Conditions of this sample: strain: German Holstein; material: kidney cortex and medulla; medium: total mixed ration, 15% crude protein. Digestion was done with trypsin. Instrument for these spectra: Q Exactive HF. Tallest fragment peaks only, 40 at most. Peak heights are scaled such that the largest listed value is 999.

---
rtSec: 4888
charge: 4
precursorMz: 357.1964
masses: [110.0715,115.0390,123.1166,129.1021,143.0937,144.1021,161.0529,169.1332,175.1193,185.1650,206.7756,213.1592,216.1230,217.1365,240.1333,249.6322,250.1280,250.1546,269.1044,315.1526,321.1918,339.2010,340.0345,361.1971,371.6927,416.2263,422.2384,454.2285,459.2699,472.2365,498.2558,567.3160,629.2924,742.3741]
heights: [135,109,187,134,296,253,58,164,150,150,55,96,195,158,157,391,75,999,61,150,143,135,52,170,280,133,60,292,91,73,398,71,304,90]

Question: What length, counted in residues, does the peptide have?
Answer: 11 residues.

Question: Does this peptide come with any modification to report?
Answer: None to report.

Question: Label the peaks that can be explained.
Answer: y1 +R at 175.12; y2 +W at 361.20; y3 +H at 498.26; y3++ at 249.63; y4 +M at 629.29; y4++ at 315.15; y5 +L at 742.37; y5++ at 371.69; b4 at 472.24; b2-H2O at 240.13; b3-H2O at 339.20; b4-H2O at 454.23; b5-H2O at 567.32; int(LV-CO) at 185.17; int(LV) at 213.16; int(MH) at 269.10; imm(H) at 110.07

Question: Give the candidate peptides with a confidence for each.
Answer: EKVDLVLMHWR, probability 0.99

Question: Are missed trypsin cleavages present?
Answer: Missed cleavage count: 1; located after K2.

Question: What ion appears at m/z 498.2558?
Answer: The peak at m/z 498.2558 comes from y3, that is, the last 3 residues (HWR), charge 1+.